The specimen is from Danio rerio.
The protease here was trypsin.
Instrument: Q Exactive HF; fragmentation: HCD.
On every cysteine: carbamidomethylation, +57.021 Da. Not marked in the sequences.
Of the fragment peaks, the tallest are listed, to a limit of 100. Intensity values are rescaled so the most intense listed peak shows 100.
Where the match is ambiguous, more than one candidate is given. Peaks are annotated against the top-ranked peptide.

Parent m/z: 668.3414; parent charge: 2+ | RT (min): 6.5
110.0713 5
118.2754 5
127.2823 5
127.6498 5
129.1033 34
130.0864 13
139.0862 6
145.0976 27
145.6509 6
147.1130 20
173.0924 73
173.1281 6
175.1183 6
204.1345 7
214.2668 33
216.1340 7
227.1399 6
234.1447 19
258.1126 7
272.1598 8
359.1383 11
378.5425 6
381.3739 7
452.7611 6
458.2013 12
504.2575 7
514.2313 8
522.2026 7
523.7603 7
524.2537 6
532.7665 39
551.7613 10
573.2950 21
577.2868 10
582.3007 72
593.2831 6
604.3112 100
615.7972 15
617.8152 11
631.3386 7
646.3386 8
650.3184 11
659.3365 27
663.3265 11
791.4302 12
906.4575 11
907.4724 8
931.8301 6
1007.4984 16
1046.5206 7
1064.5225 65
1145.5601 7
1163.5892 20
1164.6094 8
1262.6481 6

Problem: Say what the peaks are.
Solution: 129.1033 [y1-18], 130.0864 [y1-17], 145.0976 [a2], 147.1130 [y1], 173.0924 [b2], 216.1340 [y2-18], 234.1447 [y2], 272.1598 [b3], 504.2575 [y9^2+], 523.7603 [y10-18^2+], 524.2537 [y10-17^2+], 532.7665 [y10^2+], 573.2950 [y11-18^2+], 582.3007 [y11^2+], 617.8152 [y12^2+], 659.3365 [precursor-18^2+], 663.3265 [y6], 791.4302 [y7], 906.4575 [y8], 1007.4984 [y9], 1046.5206 [y10-18], 1064.5225 [y10], 1145.5601 [y11-18], 1163.5892 [y11]

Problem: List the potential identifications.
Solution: TAVGTDKEQTASK (0.99)

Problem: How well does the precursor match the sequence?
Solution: The calculated m/z equals 668.3412; accordingly, the error equals +0.4 ppm.